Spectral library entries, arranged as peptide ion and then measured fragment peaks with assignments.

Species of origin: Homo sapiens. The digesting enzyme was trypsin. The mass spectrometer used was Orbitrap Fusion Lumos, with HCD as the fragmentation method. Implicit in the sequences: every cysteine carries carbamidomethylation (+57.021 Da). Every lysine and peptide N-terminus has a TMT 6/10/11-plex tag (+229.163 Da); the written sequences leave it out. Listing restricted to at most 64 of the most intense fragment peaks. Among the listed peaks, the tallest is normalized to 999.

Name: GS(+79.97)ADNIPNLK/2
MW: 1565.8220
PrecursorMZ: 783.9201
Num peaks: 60
110.07 358
120.08 97
188.16 176
212.10 129
224.10 31
229.17 23
230.17 999 intact tag
248.18 253
259.20 69 a1
267.11 24
270.11 51
273.21 49
287.19 122 b1
299.19 23
301.21 39
313.24 24
325.19 31 int. NIP
346.23 43
356.21 143 b2-H3PO4
365.24 38
374.22 44
376.28 255 y1
384.15 31
399.26 35
402.18 25
417.27 21
427.25 33 b3-H3PO4
444.28 25
445.26 27
455.23 12
462.29 16
467.28 20
475.34 27
489.36 81 y2
527.30 44
542.28 162 b4-H3PO4
543.33 28
545.31 17
560.29 166
566.35 15
589.39 19
603.40 31 y3
610.34 32
628.32 43
638.31 17
640.25 14 b4
646.34 30
656.32 150 b5-H3PO4
674.33 156
683.43 11 y4-NH3
700.46 179 y4
741.41 83
747.40 31
754.30 20 b5
759.42 56
765.41 19
769.40 25 b6-H3PO4
787.41 34
811.40 12
829.40 11
Confidence: confident

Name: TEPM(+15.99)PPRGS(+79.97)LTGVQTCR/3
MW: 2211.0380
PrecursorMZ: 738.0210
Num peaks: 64
112.09 121 imm(R-NH3)
138.05 999
158.09 161 y1-NH3
168.07 170
175.12 441 y1
204.09 116
212.10 48
212.14 87
230.17 819 intact tag
237.14 56
247.20 143
248.18 137
262.09 67
287.19 79
303.22 185 a1
306.19 49
309.19 47
315.26 60
318.12 172 y2-NH3
331.22 231 b1
334.19 95
335.15 100 y2
343.25 201
374.26 100
419.17 63 y3-NH3
432.27 227 a2
456.34 108
460.26 601 b2
529.32 61 a3
557.31 187 b3
564.26 71 y4
570.38 70
571.37 127
612.36 174
636.32 45
640.35 333 b4-CH4SO
665.34 47
684.03 54
690.03 65
694.38 49
697.36 69
704.35 68 b4
705.86 56 y13-H3PO4++
710.44 67
720.35 146 y6
727.47 146
744.49 67
795.91 62
810.50 65
821.39 148 y7
827.53 179
929.56 44
930.55 54
934.48 109 y8
946.98 58
947.57 350
1003.50 82 y9-H3PO4
1060.52 138 y10-H3PO4
1078.53 98
1150.65 75
1199.59 49
1296.64 82
1312.70 47
1314.66 65
Confidence: confident